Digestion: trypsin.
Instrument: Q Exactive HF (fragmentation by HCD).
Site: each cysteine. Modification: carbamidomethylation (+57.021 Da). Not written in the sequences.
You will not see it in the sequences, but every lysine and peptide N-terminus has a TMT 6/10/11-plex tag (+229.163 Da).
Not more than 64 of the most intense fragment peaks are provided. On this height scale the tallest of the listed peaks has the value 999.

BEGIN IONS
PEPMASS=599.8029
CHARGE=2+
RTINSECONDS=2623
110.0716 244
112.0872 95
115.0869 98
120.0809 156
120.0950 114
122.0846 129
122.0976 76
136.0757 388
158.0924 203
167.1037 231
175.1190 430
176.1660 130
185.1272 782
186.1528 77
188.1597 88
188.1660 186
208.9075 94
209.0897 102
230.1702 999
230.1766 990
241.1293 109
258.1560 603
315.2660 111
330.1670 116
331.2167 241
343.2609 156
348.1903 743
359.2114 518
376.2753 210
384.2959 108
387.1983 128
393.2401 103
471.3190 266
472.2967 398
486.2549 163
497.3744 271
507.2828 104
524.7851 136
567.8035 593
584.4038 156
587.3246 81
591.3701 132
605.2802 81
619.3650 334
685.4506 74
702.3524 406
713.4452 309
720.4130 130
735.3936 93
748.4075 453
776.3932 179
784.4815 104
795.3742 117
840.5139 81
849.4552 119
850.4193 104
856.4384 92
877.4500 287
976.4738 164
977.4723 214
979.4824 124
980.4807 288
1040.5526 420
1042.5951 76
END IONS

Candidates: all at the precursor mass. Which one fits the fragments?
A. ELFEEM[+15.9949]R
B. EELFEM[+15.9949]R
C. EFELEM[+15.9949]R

Selected: A, ELFEEM[+15.9949]R. Compare the matched b and y ions: 6 for A, 4 for B and 4 for C.

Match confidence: secure, 98%
Peak annotations:
175.1190	y_1+
359.2114	b_1+
472.2967	b_2+
619.3650	b_3+
748.4075	b_4+
877.4500	b_5+
158.0924	y_1-NH3+
258.1560	y_2-CH4SO+
387.1983	y_3-CH4SO+
776.3932	y_6-CH4SO+
331.2167	a_1+
591.3701	a_3+
720.4130	a_4+
849.4552	a_5+
567.8035	parent-CH4SO++
112.0872	Imm-R-NH3
120.0809	Imm-F
230.1702	tag ion